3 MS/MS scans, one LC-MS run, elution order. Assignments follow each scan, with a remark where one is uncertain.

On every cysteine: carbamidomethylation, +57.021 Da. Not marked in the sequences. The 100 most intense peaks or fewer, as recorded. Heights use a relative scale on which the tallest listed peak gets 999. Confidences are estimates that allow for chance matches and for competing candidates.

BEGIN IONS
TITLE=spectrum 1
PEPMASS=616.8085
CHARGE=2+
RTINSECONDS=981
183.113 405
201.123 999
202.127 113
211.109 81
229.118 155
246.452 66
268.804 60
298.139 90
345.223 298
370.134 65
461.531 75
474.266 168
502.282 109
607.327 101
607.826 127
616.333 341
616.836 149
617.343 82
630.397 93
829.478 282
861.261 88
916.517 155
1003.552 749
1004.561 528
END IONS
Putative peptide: no peptide assigned

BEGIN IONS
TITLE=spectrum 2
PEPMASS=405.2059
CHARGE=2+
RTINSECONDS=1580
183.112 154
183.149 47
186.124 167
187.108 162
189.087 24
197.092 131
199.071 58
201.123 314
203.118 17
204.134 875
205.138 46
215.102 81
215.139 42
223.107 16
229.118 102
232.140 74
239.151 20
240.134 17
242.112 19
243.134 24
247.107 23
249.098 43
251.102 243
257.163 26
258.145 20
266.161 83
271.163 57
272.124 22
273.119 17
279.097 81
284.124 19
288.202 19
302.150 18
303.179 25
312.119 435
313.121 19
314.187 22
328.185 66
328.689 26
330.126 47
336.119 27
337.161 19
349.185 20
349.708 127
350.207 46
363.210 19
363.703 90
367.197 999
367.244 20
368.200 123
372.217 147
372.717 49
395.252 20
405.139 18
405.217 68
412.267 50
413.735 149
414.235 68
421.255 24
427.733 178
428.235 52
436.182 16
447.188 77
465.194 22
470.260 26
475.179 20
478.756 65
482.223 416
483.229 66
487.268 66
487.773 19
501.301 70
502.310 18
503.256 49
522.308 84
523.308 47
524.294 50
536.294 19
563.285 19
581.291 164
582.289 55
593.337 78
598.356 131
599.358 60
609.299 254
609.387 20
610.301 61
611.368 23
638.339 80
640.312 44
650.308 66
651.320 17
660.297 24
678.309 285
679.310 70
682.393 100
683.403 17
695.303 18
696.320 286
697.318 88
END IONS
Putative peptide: unidentified

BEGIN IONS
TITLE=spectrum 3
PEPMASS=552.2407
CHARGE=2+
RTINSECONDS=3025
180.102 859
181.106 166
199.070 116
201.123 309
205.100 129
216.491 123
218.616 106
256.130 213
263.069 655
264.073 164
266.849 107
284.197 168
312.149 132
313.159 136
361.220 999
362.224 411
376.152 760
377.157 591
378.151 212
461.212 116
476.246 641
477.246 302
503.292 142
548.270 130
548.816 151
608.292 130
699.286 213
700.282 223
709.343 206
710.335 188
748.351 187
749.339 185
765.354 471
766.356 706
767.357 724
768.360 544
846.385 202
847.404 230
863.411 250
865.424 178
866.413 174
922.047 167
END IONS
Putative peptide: SYSASCTATR (weak)
Peak assignments: 608.29 [y5] | 766.36 [y7] | 748.35 [y7-H2O] | 749.34 [y7-NH3]

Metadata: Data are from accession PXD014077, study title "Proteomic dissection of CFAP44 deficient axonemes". In terms of species, the sample is from Leishmania mexicana MHOM/GT/2001/U1103. The sample: strain: MHOM/GT/2001/U1103 Cas9 T7; material: flagellar skeletons (axonemes) of promastigotes; genotype: parental (Cas9 T7); extract: detergent- and salt-insoluble flagellar skeleton fraction. The proteins were cleaved with trypsin. Instrument: Q Exactive, HCD.